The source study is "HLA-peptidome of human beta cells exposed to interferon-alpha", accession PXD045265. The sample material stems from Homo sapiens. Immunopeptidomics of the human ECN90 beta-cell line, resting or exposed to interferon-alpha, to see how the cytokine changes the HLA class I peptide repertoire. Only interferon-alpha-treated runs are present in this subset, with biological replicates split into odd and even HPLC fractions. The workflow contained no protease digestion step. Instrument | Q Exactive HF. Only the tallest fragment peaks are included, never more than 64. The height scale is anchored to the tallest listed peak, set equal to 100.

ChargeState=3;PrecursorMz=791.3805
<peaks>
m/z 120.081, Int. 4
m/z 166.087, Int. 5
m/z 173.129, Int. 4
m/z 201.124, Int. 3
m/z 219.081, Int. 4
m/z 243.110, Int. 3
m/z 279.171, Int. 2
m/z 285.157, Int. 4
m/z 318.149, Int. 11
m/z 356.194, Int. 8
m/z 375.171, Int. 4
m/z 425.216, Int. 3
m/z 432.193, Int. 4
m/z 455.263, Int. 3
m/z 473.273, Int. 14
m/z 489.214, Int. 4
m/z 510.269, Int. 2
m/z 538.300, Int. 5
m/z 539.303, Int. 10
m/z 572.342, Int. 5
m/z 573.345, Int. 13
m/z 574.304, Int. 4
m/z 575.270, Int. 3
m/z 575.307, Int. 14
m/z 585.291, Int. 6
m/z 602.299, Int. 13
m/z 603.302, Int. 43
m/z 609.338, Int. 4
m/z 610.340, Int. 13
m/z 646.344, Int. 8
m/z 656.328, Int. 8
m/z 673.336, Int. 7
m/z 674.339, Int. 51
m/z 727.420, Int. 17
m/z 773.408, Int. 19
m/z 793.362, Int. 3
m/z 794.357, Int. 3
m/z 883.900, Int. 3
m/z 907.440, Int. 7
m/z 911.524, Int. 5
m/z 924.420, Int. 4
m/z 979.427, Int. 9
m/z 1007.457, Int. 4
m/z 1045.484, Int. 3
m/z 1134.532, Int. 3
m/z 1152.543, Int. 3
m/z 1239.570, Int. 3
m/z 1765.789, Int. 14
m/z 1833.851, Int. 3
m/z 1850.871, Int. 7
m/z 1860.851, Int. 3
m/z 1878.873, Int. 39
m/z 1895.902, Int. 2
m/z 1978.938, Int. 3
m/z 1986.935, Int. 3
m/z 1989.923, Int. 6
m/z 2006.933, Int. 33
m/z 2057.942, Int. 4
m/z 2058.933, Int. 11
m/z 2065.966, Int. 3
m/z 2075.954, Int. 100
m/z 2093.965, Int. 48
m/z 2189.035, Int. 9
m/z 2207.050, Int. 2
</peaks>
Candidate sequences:
- NQQGAHSALSSASTSSHNLQSIF (very likely)
Modifications: none
Explained intensity: 47%
Bond coverage: 10 of 22
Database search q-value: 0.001
Protein's organism: Homo sapiens
Stretches of unproven order: N1-Q2, Q3-A8, S10-A12, T14-N18
Peaks accounted for:
<peaks>
m/z 120.081, Int. 4 (imm F)
m/z 166.087, Int. 5 (y1)
m/z 173.129, Int. 4 (internal-LS-CO)
m/z 201.124, Int. 3 (internal-LS)
m/z 219.081, Int. 4 (unassigned)
m/z 243.110, Int. 3 (b2)
m/z 279.171, Int. 2 (y2)
m/z 285.157, Int. 4 (unassigned)
m/z 318.149, Int. 11 (unassigned)
m/z 356.194, Int. 8 (internal-NLQ)
m/z 375.171, Int. 4 (unassigned)
m/z 425.216, Int. 3 (unassigned)
m/z 432.193, Int. 4 (unassigned)
m/z 455.263, Int. 3 (unassigned)
m/z 473.273, Int. 14 (unassigned)
m/z 489.214, Int. 4 (unassigned)
m/z 510.269, Int. 2 (unassigned)
m/z 538.300, Int. 5 (unassigned)
m/z 539.303, Int. 10 (unassigned)
m/z 572.342, Int. 5 (unassigned)
m/z 573.345, Int. 13 (unassigned)
m/z 574.304, Int. 4 (unassigned)
m/z 575.270, Int. 3 (unassigned)
m/z 575.307, Int. 14 (unassigned)
m/z 585.291, Int. 6 (unassigned)
m/z 602.299, Int. 13 (unassigned)
m/z 603.302, Int. 43 (unassigned)
m/z 609.338, Int. 4 (unassigned)
m/z 610.340, Int. 13 (unassigned)
m/z 646.344, Int. 8 (unassigned)
m/z 656.328, Int. 8 (unassigned)
m/z 673.336, Int. 7 (unassigned)
m/z 674.339, Int. 51 (unassigned)
m/z 727.420, Int. 17 (unassigned)
m/z 773.408, Int. 19 (unassigned)
m/z 793.362, Int. 3 (unassigned)
m/z 794.357, Int. 3 (b8)
m/z 883.900, Int. 3 (unassigned)
m/z 907.440, Int. 7 (b9)
m/z 911.524, Int. 5 (unassigned)
m/z 924.420, Int. 4 (unassigned)
m/z 979.427, Int. 9 (unassigned)
m/z 1007.457, Int. 4 (unassigned)
m/z 1045.484, Int. 3 (unassigned)
m/z 1134.532, Int. 3 (b12-H2O)
m/z 1152.543, Int. 3 (b12)
m/z 1239.570, Int. 3 (b13)
m/z 1765.789, Int. 14 (b18)
m/z 1833.851, Int. 3 (unassigned)
m/z 1850.871, Int. 7 (a19)
m/z 1860.851, Int. 3 (b19-H2O)
m/z 1878.873, Int. 39 (b19)
m/z 1895.902, Int. 2 (unassigned)
m/z 1978.938, Int. 3 (a20)
m/z 1986.935, Int. 3 (unassigned)
m/z 1989.923, Int. 6 (b20-NH3)
m/z 2006.933, Int. 33 (b20)
m/z 2057.942, Int. 4 (unassigned)
m/z 2058.933, Int. 11 (unassigned)
m/z 2065.966, Int. 3 (a21)
m/z 2075.954, Int. 100 (b21-H2O)
m/z 2093.965, Int. 48 (b21)
m/z 2189.035, Int. 9 (b22-H2O)
m/z 2207.050, Int. 2 (b22)
</peaks>